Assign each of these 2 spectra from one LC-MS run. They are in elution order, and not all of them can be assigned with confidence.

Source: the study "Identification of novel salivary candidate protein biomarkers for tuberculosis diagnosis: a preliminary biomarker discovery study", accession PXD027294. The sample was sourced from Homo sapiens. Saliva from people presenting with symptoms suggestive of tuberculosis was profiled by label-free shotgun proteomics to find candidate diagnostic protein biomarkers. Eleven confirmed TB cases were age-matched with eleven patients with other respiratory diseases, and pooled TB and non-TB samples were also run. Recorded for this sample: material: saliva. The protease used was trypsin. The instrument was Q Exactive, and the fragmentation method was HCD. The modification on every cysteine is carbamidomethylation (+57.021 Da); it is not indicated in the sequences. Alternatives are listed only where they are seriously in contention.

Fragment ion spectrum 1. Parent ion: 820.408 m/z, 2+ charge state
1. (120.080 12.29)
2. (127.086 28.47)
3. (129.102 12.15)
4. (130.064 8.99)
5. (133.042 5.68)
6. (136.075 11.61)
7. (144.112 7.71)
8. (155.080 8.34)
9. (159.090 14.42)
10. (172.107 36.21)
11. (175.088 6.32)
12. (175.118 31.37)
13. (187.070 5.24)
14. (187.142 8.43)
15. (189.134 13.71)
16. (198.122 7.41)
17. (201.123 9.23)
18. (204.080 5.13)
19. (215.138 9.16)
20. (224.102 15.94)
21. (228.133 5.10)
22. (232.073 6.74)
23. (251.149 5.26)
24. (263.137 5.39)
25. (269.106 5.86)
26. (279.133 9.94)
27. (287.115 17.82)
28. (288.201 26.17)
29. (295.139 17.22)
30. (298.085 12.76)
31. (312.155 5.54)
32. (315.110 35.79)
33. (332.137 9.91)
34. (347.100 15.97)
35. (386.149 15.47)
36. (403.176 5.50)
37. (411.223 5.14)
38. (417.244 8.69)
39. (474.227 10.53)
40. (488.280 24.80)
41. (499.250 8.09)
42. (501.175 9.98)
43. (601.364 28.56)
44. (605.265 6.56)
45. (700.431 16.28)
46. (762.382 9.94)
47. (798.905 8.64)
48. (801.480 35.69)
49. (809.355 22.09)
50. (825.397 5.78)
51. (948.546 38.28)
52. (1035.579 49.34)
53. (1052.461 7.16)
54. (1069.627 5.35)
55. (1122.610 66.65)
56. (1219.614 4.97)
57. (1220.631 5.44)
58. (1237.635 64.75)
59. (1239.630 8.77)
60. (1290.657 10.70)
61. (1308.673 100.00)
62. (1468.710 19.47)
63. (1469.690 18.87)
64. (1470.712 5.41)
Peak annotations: y1+ (175.118), y2+ (288.201), y3+ (417.244), y4+ (488.280), y5+ (601.364), y6+ (700.431), y7+ (801.480), y8+ (948.546), y9+ (1035.579), y10+ (1122.610), y11+ (1237.635), y12+ (1308.673), y13+ (1468.710), b2+ (332.137), b3+ (403.176), y12-H2O+ (1290.657), b2-NH3+ (315.110), b3-NH3+ (386.149), b4-NH3+ (501.175), a1+ (144.112), internal AD (187.070), internal TV (201.123), internal CA-CO (204.080), internal CA (232.073), internal CAD (347.100), F immonium (120.080), C(cam) immonium (133.042)
Call: K[Carbamyl]CADSSFTVLAELR - low; or [Carbamyl]-KCADSSFTVLAELR - low

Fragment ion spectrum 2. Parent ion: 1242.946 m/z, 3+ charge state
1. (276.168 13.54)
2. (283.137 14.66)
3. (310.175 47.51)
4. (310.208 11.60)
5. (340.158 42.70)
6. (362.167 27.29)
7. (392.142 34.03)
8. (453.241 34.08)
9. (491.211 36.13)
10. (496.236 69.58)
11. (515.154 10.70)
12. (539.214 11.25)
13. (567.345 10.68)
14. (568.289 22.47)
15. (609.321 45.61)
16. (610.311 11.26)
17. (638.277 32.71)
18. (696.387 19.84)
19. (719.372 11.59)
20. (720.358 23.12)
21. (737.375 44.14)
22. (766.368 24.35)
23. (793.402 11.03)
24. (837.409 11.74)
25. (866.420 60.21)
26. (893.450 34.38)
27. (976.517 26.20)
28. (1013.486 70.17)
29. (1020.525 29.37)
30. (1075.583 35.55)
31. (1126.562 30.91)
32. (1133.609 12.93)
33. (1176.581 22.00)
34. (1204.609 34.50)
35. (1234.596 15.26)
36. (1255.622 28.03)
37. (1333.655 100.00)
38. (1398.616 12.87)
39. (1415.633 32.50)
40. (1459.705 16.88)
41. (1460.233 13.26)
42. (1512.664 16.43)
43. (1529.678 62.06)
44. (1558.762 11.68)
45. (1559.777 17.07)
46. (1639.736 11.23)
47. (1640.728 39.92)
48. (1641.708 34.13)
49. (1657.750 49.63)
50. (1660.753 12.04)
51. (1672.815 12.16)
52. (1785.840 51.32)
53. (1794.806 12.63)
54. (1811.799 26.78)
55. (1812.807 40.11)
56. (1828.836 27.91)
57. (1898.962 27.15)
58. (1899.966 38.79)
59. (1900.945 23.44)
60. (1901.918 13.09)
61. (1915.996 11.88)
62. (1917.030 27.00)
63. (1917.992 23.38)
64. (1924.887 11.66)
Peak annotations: no assignments
Call: no reliable match